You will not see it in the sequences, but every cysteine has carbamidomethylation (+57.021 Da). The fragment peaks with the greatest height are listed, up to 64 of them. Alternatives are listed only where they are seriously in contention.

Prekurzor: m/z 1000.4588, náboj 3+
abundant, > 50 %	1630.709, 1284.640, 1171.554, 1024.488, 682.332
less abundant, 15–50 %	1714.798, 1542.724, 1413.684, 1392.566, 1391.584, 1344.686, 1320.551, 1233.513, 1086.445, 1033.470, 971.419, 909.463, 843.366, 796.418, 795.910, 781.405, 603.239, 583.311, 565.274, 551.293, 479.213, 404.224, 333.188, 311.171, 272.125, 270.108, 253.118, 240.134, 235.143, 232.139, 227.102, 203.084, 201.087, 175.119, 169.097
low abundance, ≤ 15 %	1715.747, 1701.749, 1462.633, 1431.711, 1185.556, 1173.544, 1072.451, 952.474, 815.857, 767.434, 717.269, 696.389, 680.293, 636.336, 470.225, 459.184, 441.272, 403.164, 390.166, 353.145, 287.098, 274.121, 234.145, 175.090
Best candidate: AMAEAEPGDTVLLAPAAASFDQYDNFER
Match probability: 0.99
Modifications: none; Monoisotopic mass: 2998.3655 Da; Share of listed intensity explained: 35%; Backbone bonds with an ion: 17 of 27; From protein: UDP-N-acetylmuramoylalanine--D-glutamate ligase (murD, Q5LU71); Location: 424-451; Organism: Ruegeria pomeroyi; Order taken from the database: A1-M2, A5-E6, P7-V11, P15-A16, N25-E27
Identified fragments:
| m/z | ion |
|---|---|
| 175.090 | a2 |
| 175.119 | y1 |
| 203.084 | b2 |
| 240.134 | int(APA) |
| 270.108 | int(PGD) |
| 272.125 | int(AEA) |
| 274.121 | b3 |
| 311.171 | int(APAA) |
| 403.164 | b4 |
| 470.225 | int(PGDTV) |
| 565.274 | y4 |
| 583.311 | int(PGDTVL) |
| 603.239 | b6 |
| 680.293 | y5 |
| 815.857 | y14++ |
| 843.366 | y6 |
| 971.419 | y7 |
| 1072.451 | b11 |
| 1086.445 | y8 |
| 1233.513 | y9 |
| 1320.551 | y10 |
| 1391.584 | y11 |
| 1462.633 | y12 |
| 1630.709 | y14 |
| 1701.749 | y15 |
Likely also present: ATNGDEELFDQVMFATGR (2+, m/z 1000.95): y2 232.139, y3 333.188, y4 404.224, b5 459.184, y5 551.293, y6 682.332, b7 717.269, y7 781.405, y8 909.463, y9 1024.488, y10 1171.554, y11 1284.640, y12 1413.684, y13 1542.724

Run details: The study covers Alteromonas macleodii and Ruegeria pomeroyi DSS-3. Enzyme used for proteolysis: trypsin. The mass spectrometer was Orbitrap Fusion.